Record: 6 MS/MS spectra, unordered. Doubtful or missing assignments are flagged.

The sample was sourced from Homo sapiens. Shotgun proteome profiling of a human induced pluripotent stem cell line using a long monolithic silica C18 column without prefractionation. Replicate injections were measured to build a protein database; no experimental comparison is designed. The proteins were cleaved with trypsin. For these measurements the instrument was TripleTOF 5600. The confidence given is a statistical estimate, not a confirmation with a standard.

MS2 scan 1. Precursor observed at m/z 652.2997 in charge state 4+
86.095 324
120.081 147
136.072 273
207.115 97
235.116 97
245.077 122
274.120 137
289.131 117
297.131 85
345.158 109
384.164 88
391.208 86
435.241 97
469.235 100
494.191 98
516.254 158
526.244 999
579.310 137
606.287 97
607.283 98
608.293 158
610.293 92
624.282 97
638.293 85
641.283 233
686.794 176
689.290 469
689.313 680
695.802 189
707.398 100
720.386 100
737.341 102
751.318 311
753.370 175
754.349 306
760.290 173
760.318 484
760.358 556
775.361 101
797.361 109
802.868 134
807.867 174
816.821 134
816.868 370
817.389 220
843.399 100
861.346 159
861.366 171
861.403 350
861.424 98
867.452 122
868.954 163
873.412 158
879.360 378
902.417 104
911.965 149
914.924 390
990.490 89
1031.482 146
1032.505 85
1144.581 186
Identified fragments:
| m/z | ion |
|---|---|
| 235.116 | y3^2 +YMR |
| 526.244 | y4 +G |
| 689.313 | y5 +Y |
| 345.158 | y5^2 |
| 760.358 | y6 +A |
| 861.403 | y7 +T |
| 245.077 | b2 +ED |
| 879.360 | b7 |
| 695.802 | b12^2 |
| 760.318 | b13^2 +E |
| 816.868 | b14^2 +L |
| 873.412 | b15^2 +L |
| 289.131 | y2-NH3 |
| 843.399 | y7-H2O |
| 861.346 | b7-H2O |
| 686.794 | b12-H2O^2 |
| 751.318 | b13-H2O^2 |
| 807.867 | b14-H2O^2 |
| 914.924 | b16-H2O^2 |
| 641.283 | PPTSEE internal |
| 86.095 | immonium L/I |
Potential peptides: {"EDEDPHRPPTSEELLTAYGYMR": "high"}
Mods: none
Molecular formula: C112H168N30O40S
Calculated mass: 2605.1755 Da
From protein: Large subunit GTPase 1 homolog (LSG1, Q9H089)

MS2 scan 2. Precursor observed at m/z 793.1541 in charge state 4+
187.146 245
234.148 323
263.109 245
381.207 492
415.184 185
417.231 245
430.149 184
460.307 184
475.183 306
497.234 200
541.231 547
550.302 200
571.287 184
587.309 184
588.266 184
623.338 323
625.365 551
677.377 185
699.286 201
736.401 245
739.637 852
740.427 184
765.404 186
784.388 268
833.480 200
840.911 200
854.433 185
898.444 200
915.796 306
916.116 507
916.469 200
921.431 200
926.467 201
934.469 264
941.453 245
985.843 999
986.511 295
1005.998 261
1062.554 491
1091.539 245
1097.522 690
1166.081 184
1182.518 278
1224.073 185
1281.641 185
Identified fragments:
| m/z | ion |
|---|---|
| 234.148 | y2 +SK |
| 840.911 | y14^2 |
| 1166.081 | y20^2 |
| 915.796 | y24^3 |
| 985.843 | y26^3 +PI |
| 739.637 | y26^4 |
| 187.146 | a2 |
| 625.365 | PISVLD internal |
Potential peptides: {"LTPISVLDHALESLDNLRPGDC(+57.02)IVC(+57.02)FSK": "high"}
Mods: carbamidomethylation on C22 and carbamidomethylation on C25
Molecular formula: C138H225N37O44S2
Calculated mass: 3168.5948 Da
From protein: ATP-dependent RNA helicase SUPV3L1, mitochondrial (SUPV3L1, Q8IYB8)

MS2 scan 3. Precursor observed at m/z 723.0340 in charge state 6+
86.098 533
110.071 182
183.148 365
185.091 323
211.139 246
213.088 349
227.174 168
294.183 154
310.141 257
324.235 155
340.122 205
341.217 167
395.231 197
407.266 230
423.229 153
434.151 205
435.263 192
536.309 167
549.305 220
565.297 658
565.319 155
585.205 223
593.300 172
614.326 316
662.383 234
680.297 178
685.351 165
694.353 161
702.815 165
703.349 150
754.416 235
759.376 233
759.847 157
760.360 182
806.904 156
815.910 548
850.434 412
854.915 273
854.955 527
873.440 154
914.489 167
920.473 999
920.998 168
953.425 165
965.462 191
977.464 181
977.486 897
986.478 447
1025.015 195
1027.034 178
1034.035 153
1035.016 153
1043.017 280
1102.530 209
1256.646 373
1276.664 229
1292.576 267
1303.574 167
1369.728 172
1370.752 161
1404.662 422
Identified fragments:
| m/z | ion |
|---|---|
| 565.297 | y5 |
| 850.434 | y8 +GLD |
| 965.462 | y9 +D |
| 1102.530 | y10 +H |
| 1303.574 | y12 +NS |
| 1404.662 | y13 +T |
| 702.815 | y13^2 |
| 759.376 | y14^2 +L |
| 815.910 | y15^2 +L |
| 614.326 | y17^3 +PI |
| 1027.034 | y19^2 +PD |
| 986.478 | b17^2 |
| 1043.017 | b18^2 +L |
| 806.904 | y15-H2O^2 |
| 435.263 | b4-H2O |
| 549.305 | b5-H2O |
| 662.383 | b6-H2O |
| 914.489 | b8-H2O |
| 1256.646 | b11-H2O |
| 1369.728 | b12-H2O |
| 1370.752 | b12-NH3 |
| 920.473 | b16-H2O^2 |
| 977.486 | b17-H2O^2 |
| 1034.035 | b18-H2O^2 |
| 185.091 | PD-CO internal |
| 213.088 | PD internal |
| 294.183 | PVP internal |
| 310.141 | PDP internal |
| 341.217 | ILN internal |
| 407.266 | LPVP internal |
| 536.309 | PDPIL internal |
| 86.098 | immonium L/I |
| 110.071 | immonium H |
Potential peptides: {"EPILNIHDLTQIHSDMNLPVPDPILLTNSHDGLDGPTYK": "high"}
Mods: none
Molecular formula: C192H302N50O62S
Calculated mass: 4332.1736 Da
From protein: Proteasome activator complex subunit 3 (PSME3, P61289)

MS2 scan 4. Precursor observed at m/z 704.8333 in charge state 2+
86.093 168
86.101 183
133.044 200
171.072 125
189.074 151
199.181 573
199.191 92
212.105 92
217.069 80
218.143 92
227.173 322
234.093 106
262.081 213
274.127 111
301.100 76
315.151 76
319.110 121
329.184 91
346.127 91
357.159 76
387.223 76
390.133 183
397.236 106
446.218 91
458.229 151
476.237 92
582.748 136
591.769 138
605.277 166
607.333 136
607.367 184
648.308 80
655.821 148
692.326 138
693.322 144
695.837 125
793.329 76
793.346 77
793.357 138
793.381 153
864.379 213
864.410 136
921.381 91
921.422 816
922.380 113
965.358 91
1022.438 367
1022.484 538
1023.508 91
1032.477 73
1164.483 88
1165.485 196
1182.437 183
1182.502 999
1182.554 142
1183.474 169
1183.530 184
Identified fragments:
| m/z | ion |
|---|---|
| 476.237 | y4 |
| 605.277 | y5 +E |
| 793.357 | y7 +TS |
| 864.410 | y8 +A |
| 921.422 | y9 +G |
| 1022.484 | y10 +T |
| 1182.502 | y11 +C(+57.02) |
| 227.173 | b2 +II |
| 329.184 | y3-H2O |
| 458.229 | y4-H2O |
| 1164.483 | y11-H2O |
| 1165.485 | y11-NH3 |
| 582.748 | y11-H2O^2 |
| 199.181 | a2 |
| 695.837 | p-H2O^2 |
| 301.100 | C(+57.02)TG-H2O internal |
| 319.110 | C(+57.02)TG internal |
| 346.127 | SEE internal |
| 133.044 | immonium C(cam) |
Potential peptides: {"IIC(+57.02)TGATSEEEAK": "very high"}
Mods: carbamidomethylation on C3
Molecular formula: C57H97N15O24S
Calculated mass: 1407.6552 Da
From protein: TATA box-binding protein-like 1 (TBPL1, P62380)

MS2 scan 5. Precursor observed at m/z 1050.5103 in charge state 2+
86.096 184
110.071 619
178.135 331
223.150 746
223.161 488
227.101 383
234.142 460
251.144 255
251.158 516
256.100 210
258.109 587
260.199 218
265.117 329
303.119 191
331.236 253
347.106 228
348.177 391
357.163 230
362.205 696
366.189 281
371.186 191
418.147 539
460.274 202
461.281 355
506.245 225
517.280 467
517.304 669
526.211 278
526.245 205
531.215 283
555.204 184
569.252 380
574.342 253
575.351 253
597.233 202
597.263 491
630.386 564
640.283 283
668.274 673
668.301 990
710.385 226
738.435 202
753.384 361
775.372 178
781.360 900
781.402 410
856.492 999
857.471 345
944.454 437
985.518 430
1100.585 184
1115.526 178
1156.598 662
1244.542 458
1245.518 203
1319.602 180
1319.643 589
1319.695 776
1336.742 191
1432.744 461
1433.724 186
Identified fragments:
| m/z | ion |
|---|---|
| 260.199 | y2 +LK |
| 331.236 | y3 +A |
| 460.274 | y4 +E |
| 517.304 | y5 +G |
| 630.386 | y6 +I |
| 856.492 | y8 +PE |
| 985.518 | y9 +E |
| 1156.598 | y11 +GN |
| 1319.643 | y12 +Y |
| 1432.744 | y13 +I |
| 526.211 | b4 |
| 597.233 | b5 +A |
| 668.274 | b6 +A |
| 781.360 | b7 +I |
| 1244.542 | b11 |
| 569.252 | a5 |
| 258.109 | GEA internal |
| 347.106 | DC(+57.02)A internal |
| 86.096 | immonium L/I |
| 110.071 | immonium H |
Potential peptides: {"HIDC(+57.02)AAIYGNEPEIGEALK": "very high"}
Mods: carbamidomethylation on C4
Molecular formula: C91H142N24O31S
Calculated mass: 2098.9994 Da
From protein: Aldo-keto reductase family 1 member A1 (AKR1A1, P14550)

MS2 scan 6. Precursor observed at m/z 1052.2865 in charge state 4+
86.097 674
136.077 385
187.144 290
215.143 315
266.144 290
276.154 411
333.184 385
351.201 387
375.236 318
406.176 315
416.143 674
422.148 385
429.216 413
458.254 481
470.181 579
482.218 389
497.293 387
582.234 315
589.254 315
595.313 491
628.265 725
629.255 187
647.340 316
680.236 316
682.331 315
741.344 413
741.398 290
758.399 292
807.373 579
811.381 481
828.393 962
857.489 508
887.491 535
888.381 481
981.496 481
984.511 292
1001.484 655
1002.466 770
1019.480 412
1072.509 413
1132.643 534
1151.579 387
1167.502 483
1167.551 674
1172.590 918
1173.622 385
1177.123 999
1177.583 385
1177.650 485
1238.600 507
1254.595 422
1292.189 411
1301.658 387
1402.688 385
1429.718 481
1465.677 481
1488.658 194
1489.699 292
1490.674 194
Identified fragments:
| m/z | ion |
|---|---|
| 375.236 | y3 +LSR |
| 1429.718 | y13 |
| 1177.123 | y21^2 |
| 1301.658 | y37^3 |
| 888.381 | b9 |
| 1001.484 | b10 +L |
| 1254.595 | b13 +PGV |
| 86.097 | immonium L/I |
| 136.077 | immonium Y |
Potential peptides: {"MGDAYPPGVLPGVASVLNDPELSEVIRPTPTGIPEFDLSR": "low"}